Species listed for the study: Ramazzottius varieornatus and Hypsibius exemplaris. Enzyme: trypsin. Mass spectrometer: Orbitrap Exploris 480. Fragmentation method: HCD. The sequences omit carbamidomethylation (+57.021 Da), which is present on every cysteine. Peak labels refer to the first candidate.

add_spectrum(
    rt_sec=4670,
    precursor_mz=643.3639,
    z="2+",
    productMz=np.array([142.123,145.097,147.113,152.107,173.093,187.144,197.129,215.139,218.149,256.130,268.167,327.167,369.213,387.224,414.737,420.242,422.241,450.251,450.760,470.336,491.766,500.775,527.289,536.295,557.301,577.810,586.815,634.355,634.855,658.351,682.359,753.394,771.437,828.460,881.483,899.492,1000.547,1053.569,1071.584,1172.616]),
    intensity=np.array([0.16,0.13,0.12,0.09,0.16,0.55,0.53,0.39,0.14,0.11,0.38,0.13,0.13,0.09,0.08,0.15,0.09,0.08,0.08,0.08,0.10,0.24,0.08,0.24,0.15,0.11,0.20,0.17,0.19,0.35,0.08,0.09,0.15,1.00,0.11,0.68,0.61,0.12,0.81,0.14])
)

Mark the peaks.
y1 +K = 147.113 | y2 +A = 218.149 | y4 +TT = 420.242 | y5 +H = 557.301 | y6 +T = 658.351 | y7 +I = 771.437 | y8 +G = 828.460 | y8^2 = 414.737 | y9 +A = 899.492 | y9^2 = 450.251 | y10 +T = 1000.547 | y10^2 = 500.775 | y11 +A = 1071.584 | y11^2 = 536.295 | y12 +T = 1172.616 | y12^2 = 586.815 | b2 +LT = 215.139 | b4 +AT = 387.224 | y9-H2O = 881.483 | y10-H2O^2 = 491.766 | y11-H2O = 1053.569 | y11-H2O^2 = 527.289 | y12-H2O^2 = 577.810 | b2-H2O = 197.129 | b3-H2O = 268.167 | b4-H2O = 369.213 | a2 = 187.144 | prec-H2O^2 = 634.355 | prec-NH3^2 = 634.855 | internal-TA-CO = 145.097 | internal-TA = 173.093

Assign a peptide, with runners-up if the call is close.
1. LTATAGITHTTAK, 90%